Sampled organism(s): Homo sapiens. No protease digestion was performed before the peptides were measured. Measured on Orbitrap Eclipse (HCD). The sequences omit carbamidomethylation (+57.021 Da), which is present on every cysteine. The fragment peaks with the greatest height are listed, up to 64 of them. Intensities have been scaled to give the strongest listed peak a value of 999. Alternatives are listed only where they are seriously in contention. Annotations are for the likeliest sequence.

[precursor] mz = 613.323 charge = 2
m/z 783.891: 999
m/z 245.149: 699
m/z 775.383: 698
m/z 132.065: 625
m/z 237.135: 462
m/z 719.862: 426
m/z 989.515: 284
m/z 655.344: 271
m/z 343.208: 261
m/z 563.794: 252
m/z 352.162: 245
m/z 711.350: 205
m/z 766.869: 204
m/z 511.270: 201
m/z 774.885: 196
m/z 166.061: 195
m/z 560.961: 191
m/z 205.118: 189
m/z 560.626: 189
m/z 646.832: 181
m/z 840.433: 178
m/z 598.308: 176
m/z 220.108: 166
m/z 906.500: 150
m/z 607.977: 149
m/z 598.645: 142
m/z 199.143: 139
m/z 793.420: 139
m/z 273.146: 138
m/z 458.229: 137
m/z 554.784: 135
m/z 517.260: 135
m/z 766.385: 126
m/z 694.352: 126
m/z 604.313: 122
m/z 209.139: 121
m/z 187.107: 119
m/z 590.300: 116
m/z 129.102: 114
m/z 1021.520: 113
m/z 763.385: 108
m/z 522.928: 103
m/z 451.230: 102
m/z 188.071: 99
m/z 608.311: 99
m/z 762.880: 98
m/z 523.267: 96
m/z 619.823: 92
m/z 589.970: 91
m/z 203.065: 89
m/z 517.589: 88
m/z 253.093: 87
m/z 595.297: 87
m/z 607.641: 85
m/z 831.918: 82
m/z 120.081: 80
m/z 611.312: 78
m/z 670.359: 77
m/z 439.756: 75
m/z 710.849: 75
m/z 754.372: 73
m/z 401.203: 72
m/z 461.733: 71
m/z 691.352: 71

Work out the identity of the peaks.
187.107 -> y2-H2O | 205.118 -> y2 | 209.139 -> a2 | 237.135 -> b2 | 352.162 -> b3 | 451.230 -> b4 | 511.270 -> b9 2+ | 554.784 -> b10 2+ | 563.794 -> y10 2+ | 694.352 -> b6 | 793.420 -> b7 | 906.500 -> b8 | 989.515 -> y9

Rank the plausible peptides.
VHDVKDVLDSV
Estimated confidence: 99%

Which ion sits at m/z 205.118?
You are looking at y2 at m/z 205.118, which corresponds to the last 2 residues (SV), charge 1+.

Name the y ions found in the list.
y2, y9 and y10.